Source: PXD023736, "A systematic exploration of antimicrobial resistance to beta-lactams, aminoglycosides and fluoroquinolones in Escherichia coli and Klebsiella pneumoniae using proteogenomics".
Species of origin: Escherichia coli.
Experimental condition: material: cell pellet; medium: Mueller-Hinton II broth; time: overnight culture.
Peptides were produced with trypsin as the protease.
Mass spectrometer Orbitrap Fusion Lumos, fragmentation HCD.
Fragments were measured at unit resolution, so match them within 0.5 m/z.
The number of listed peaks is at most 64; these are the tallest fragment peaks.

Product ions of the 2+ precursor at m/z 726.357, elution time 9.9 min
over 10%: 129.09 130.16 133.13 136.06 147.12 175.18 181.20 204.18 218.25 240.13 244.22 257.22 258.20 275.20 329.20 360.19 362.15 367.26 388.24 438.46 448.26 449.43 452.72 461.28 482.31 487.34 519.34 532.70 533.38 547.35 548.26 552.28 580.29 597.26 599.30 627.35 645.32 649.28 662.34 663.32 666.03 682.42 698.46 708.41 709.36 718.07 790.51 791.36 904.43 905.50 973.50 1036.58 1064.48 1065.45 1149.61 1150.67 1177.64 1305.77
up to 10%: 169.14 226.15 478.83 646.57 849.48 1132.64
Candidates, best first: {"RYQVDQNC(cam)LQK": 0.99}
Formula: C60H98N20O20S
Matched intensity: 47%
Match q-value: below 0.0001
Precursor neutral mass: 1450.699 Da
Residues whose order the peaks leave open: R1-Y2
Ion assignments: [(147.12, "y1 +K"), (275.20, "y2 +Q"), (388.24, "y3 +L"), (548.26, "y4 +C(cam)"), (662.34, "y5 +N"), (790.51, "y6 +Q"), (1132.64, "y9 +QVD"), (448.26, "b3 +RYQ"), (547.35, "b4 +V"), (904.43, "b7 +DQN"), (1064.48, "b8 +C(cam)"), (1177.64, "b9 +L"), (1305.77, "b10 +Q"), (257.22, "y2-H2O"), (258.20, "y2-NH3"), (519.34, "a4"), (1149.61, "a9"), (129.09, "a1 or y1-H2O"), (645.32, "b5-NH3 or y5-NH3"), (136.06, "imm Y"), (663.32, "y5 isotope"), (791.36, "y6 isotope"), (1065.45, "b8 isotope")]